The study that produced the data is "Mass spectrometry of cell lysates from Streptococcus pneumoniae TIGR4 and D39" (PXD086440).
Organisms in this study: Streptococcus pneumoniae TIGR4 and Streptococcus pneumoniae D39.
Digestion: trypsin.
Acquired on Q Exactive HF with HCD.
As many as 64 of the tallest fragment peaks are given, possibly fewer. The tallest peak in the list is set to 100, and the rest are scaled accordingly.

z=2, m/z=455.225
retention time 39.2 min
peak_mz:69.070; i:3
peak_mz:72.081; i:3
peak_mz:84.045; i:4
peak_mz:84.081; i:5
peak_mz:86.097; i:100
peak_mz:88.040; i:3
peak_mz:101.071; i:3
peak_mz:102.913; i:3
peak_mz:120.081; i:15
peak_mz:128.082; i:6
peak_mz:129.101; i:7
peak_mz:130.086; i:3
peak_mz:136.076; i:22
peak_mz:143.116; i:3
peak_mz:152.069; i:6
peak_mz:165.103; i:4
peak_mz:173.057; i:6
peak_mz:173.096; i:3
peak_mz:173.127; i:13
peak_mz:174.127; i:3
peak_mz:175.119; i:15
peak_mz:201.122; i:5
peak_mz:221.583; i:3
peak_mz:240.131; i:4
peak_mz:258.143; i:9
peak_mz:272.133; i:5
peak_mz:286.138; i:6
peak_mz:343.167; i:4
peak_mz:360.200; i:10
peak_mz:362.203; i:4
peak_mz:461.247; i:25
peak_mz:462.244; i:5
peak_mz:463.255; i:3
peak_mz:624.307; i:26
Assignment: DGIYTANR (secure)
Modifications: none; Formula: C38H60N12O14; Monoisotopic mass: 908.4352 Da; Matched intensity: 68%; Bond coverage: 5 of 7; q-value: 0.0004; Precursor neutral mass: 908.435 Da; Stretches of unproven order: D1-G2, A6-N7
Peak assignments: 175.119 -> y1 +R, 360.200 -> y3 +AN, 461.247 -> y4 +T, 624.307 -> y5 +Y, 173.057 -> b2 +DG, 286.138 -> b3 +I, 272.133 -> y2-NH3, 343.167 -> y3-NH3, 88.040 -> a1, 258.143 -> a3, 86.097 -> imm(L/I), 136.076 -> imm(Y)